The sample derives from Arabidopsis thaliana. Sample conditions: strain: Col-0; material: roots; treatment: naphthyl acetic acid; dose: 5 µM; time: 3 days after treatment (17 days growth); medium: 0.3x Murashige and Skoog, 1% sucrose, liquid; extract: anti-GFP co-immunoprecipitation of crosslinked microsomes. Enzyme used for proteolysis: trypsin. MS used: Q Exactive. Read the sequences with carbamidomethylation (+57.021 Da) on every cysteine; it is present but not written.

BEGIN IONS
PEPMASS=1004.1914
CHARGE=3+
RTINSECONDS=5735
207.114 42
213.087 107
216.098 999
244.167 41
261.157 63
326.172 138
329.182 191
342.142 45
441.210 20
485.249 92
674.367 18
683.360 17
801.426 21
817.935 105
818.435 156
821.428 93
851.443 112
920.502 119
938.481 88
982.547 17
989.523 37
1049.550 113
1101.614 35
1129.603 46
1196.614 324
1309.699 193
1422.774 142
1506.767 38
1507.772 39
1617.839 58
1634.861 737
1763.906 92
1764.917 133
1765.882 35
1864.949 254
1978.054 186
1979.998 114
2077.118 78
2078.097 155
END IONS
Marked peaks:
internal PD	213.087
b2	216.098
y2	261.157
internal PDI	326.172
b3	329.182
y5	674.367
y13^2	817.935
y13^2 13C	818.435
y6	821.428
y7	920.502
y16^2	989.523
y8	1049.550
b11-17	1129.603
y9	1196.614
y10	1309.699
y11	1422.774
y13-17	1617.839
y13	1634.861
y14	1763.906
y14 13C	1764.917
y15	1864.949
y16	1978.054
y17	2077.118
Likeliest peptide: TNIFGSNTVVLTEPDIIFEVFRQENK (0.99)
Modifications: none
Chemical formula: C136H212N34O43
Theoretical neutral mass: 3009.5448 Da
Precursor mass error: +2.5 ppm
Intensity explained: 83%
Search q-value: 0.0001
Precursor neutral mass: 3009.552 Da